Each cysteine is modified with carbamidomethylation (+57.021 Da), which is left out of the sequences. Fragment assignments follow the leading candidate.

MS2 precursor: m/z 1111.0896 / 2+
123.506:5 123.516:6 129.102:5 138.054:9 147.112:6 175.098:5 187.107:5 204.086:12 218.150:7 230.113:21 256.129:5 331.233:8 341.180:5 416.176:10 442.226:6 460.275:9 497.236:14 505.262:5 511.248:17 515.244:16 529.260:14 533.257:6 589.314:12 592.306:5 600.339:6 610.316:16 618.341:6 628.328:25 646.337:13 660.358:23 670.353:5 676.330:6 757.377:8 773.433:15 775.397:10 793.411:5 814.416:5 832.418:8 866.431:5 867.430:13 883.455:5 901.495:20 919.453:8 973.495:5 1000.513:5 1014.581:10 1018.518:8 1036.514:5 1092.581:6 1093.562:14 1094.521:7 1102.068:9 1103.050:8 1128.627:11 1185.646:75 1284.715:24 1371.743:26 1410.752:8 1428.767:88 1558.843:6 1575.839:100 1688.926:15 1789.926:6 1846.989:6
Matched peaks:
mz,ion
147.112,y1
218.150,y2
331.233,y3
460.275,y4
589.314,y5
660.358,y6
773.433,y7
901.495,y8
1014.581,y9
1128.627,y10
1185.646,y11
1284.715,y12
1371.743,y13
1428.767,y14
1575.839,y15
1688.926,y16
1846.989,y18
187.107,b2
533.257,b6
646.337,b7
793.411,b8
1036.514,b11
1093.562,b12
129.102,y1-H2O
1410.752,y14-H2O
256.129,b3-H2O
515.244,b6-H2O
628.328,b7-H2O
775.397,b8-H2O
832.418,b9-H2O
919.453,b10-H2O
1018.518,b11-H2O
505.262,a6
618.341,a7
1102.068,p-H2O++
442.226,QIAE internal
Top candidate: VSSTGTIFGSVGNIQIAEELAK
How sure: near certain, 99%
Precursor mass error: +0.4 ppm; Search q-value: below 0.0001; Species: Bacteroides intestinalis; Measured neutral mass: 2220.165 Da; Residues the ladder does not order: V1-S2, S3-T4, G5-T6

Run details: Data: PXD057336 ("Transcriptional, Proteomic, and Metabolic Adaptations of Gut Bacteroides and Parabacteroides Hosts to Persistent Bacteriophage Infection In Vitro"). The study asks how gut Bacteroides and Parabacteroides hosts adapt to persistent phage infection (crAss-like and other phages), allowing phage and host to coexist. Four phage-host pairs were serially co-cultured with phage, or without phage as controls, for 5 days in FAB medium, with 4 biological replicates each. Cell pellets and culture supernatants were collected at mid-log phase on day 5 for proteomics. Protease for the digest: trypsin. Which instrument and fragmentation? Orbitrap Exploris 480 and HCD.